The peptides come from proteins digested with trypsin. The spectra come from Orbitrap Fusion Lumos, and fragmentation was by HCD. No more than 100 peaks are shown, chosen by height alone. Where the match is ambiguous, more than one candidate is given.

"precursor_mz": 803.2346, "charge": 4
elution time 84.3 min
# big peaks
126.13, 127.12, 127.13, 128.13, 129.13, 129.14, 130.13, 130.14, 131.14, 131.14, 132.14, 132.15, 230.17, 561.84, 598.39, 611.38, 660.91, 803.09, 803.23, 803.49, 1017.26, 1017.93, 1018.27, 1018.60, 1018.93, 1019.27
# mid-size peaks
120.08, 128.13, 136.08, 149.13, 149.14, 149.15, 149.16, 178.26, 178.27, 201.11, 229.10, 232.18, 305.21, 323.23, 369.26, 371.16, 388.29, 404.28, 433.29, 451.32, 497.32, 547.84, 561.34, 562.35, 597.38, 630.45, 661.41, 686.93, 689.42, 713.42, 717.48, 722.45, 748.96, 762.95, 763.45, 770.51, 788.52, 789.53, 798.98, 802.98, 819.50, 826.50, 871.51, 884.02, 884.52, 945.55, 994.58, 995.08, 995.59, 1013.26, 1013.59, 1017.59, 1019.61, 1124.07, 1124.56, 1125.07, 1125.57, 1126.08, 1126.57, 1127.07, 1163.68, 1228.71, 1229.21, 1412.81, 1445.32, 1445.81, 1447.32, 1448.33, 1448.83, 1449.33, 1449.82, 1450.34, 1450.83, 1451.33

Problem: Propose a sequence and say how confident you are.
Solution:
  (tmtpro)-K(tmtpro)QQEVVGFLEANK(tmtpro)IDFK(tmtpro), 99%

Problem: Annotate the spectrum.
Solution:
120.08,imm. F
126.13,reporter
127.12,reporter
127.13,reporter
128.13,reporter
128.13,reporter
129.13,reporter
129.14,reporter
130.13,reporter
130.14,reporter
131.14,reporter
131.14,reporter
132.14,reporter
132.15,reporter
305.21,tag ion
369.26,b1^2
433.29,b2^2
451.32,y1
497.32,b3^2
561.84,b4^2
562.35,b4^2+i
598.39,y2
611.38,b5^2
660.91,b6^2
661.41,b6^2+i
686.93,y6^2
689.42,b7^2
713.42,y3
722.45,y7^2
762.95,b8^2
763.45,b8^2+i
798.98,p-17^4
803.23,p^4
803.49,p^4+i
819.50,b9^2
826.50,y4
871.51,b15^3
884.02,b10^2
884.52,b10^2+i
945.55,y11^2
995.08,y12^2
995.59,y12^2+i

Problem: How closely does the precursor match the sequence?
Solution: The mass error is +3.9 ppm, as the calculated m/z is 803.2314.